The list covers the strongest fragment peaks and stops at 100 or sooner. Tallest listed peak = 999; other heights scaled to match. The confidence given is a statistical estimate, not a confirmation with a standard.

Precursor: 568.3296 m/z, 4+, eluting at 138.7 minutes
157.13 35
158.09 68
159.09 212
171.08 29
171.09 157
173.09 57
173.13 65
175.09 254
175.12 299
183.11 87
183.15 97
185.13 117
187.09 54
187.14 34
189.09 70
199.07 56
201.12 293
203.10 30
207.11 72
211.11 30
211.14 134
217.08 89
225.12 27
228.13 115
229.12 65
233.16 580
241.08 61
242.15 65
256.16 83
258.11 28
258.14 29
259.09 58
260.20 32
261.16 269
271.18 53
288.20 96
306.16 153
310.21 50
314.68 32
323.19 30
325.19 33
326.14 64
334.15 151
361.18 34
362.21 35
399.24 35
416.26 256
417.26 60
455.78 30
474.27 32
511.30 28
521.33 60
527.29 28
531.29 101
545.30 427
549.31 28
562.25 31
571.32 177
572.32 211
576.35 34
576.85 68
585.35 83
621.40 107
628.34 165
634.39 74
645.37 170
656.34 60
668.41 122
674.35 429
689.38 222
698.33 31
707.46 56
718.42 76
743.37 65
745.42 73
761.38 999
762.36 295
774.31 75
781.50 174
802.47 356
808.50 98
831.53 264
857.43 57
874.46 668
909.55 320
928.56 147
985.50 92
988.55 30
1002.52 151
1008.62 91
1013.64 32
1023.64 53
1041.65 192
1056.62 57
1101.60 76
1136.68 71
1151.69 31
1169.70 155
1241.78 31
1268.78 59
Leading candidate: LFTTVRPLIQVQLSEEQIR
Chance of being right: 0.99
Monoisotopic mass: 2269.2794 Da | Mass error: +4.3 ppm | Backbone bonds with an ion: 14 of 18 | From protein: Unconventional myosin-XVIIIa (Myo18a, Q9JMH9) | Protein positions: 1235-1253 | Measured neutral mass: 2269.289 Da
Marked peaks: 175.12 -> y1; 288.20 -> y2; 416.26 -> y3; 545.30 -> y4; 674.35 -> y5; 761.38 -> y6; 874.46 -> y7; 1002.52 -> y8; 1101.60 -> y9; 261.16 -> b2; 362.21 -> b3; 718.42 -> b6; 928.56 -> b8; 1041.65 -> b9; 521.33 -> b9^2; 1169.70 -> b10; 585.35 -> b10^2; 1268.78 -> b11; 158.09 -> y1-NH3; 271.18 -> y2-NH3; 399.24 -> y3-NH3; 527.29 -> y4-H2O; 656.34 -> y5-H2O; 743.37 -> y6-H2O; 857.43 -> y7-NH3; 985.50 -> y8-NH3; 455.78 -> b8-H2O^2; 1023.64 -> b9-H2O; 1151.69 -> b10-H2O; 576.35 -> b10-H2O^2; 233.16 -> a2; 173.13 -> internal TV-CO; 183.11 -> internal TV-H2O; 183.15 -> internal PL-CO; 189.09 -> internal SE-CO; 199.07 -> internal SE-H2O; 201.12 -> internal TV; 203.10 -> internal TT; 211.14 -> internal PL; 217.08 -> internal SE; 228.13 -> internal QV; 241.08 -> internal EE-H2O; 242.15 -> internal IQ; 258.11 -> internal EQ; 259.09 -> internal EE

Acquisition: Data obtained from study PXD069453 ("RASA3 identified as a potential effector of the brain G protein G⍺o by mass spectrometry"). The sample originates from Mus musculus. Proteolytic enzyme: trypsin. Acquired on Q Exactive Plus.